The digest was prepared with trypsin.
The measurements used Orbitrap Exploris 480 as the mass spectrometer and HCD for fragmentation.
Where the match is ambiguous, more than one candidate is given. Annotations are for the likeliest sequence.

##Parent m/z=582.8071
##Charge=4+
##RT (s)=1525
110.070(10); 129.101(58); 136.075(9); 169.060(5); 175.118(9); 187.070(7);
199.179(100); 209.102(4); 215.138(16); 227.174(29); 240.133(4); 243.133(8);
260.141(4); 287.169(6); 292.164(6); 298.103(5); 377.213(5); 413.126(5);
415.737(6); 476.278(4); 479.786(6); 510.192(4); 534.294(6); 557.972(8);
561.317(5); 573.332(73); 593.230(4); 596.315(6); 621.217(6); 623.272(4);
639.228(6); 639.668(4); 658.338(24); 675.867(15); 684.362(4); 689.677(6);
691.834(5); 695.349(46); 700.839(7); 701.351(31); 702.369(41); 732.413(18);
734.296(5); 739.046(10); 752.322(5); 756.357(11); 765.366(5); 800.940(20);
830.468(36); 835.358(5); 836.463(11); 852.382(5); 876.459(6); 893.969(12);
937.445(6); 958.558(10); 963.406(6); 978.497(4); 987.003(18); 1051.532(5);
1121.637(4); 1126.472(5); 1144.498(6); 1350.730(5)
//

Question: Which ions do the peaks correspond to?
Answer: {"110.07": "immonium H", "136.08": "immonium Y", "169.06": "internal-EG-H2O", "175.12": "y1", "187.07": "internal-EG", "199.18": "a2", "209.10": "internal-AH", "215.14": "internal-LT", "227.17": "b2", "243.13": "internal-LE", "287.17": "y5^2+", "292.16": "internal-YK", "377.21": "y3", "415.74": "y7^2+", "476.28": "y4", "479.79": "y8^2+", "534.29": "y13^3+", "557.97": "y14^3+", "561.32": "y9^2+", "573.33": "y5", "596.32": "y15^3+", "658.34": "y17^3+", "675.87": "y11^2+", "684.36": "y6-H2O", "701.35": "y18^3+", "702.37": "y6", "732.41": "y12^2+", "739.05": "y19^3+", "800.94": "y13^2+", "830.47": "y7", "836.46": "y14^2+", "893.97": "y15^2+", "958.56": "y8", "987.00": "y17^2+", "1051.53": "y18^2+", "1121.64": "y9", "1350.73": "y11"}

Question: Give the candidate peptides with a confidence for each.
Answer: LLEGEDAHLTQYKKEPVTTR
Estimated probability: 99%

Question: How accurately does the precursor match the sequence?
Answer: Calculated m/z: 582.8103; error: -5.5 ppm.

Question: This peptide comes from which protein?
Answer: Keratin, type I cytoskeletal 17 (KRT17, Q04695), residues 387 to 406.

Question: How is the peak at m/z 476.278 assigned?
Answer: The ion at m/z 476.278 is y4, corresponding to the last 4 residues (VTTR), charge 1+.

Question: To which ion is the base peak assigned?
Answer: m/z 199.179 is assigned as a2, that is, the first 2 residues (LL), charge 1+, minus CO.